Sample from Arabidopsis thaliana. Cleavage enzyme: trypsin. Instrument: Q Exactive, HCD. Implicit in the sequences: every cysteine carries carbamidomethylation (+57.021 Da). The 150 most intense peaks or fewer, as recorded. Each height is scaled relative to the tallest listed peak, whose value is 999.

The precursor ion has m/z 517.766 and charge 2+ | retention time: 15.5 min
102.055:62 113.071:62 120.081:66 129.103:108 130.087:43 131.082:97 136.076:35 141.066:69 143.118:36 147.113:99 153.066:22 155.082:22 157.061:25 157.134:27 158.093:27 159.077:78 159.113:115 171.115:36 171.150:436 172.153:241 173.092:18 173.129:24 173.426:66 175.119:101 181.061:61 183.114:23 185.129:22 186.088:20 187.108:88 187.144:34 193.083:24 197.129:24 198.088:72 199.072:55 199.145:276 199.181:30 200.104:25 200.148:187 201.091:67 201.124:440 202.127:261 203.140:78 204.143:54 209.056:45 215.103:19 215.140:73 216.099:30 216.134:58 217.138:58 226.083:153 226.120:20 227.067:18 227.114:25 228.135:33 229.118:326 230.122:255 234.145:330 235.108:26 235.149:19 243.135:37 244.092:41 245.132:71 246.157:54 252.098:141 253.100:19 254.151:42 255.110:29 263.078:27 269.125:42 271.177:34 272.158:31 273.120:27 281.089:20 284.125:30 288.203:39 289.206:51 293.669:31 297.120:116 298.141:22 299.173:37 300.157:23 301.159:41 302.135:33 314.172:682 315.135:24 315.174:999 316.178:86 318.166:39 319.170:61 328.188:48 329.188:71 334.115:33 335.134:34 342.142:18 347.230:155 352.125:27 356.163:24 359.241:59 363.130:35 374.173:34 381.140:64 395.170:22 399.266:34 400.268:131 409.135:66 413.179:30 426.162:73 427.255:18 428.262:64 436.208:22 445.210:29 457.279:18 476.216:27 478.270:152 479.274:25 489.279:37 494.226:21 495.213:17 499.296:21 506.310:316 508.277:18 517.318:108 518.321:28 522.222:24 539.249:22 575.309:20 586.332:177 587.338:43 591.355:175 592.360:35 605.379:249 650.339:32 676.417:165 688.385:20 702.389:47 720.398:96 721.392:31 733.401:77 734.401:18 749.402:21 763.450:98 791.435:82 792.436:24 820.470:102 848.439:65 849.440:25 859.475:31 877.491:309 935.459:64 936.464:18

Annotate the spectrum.
102.06: a1
129.10: y1-18
130.09: y1-17
147.11: y1
216.10: a2
216.13: y2-18
226.08: b2-18
227.07: b2-17
234.15: y2
235.15: y2 isotope
244.09: b2
297.12: b3-18
347.23: y3
426.16: b4-18
478.27: y4
479.27: y4 isotope
539.25: b5-18
591.36: y5
592.36: y5 isotope
702.39: y6-18
720.40: y6
791.44: y7
792.44: y7 isotope

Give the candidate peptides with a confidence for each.
ENAELMISK, very high, 99%

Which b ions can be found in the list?
b2.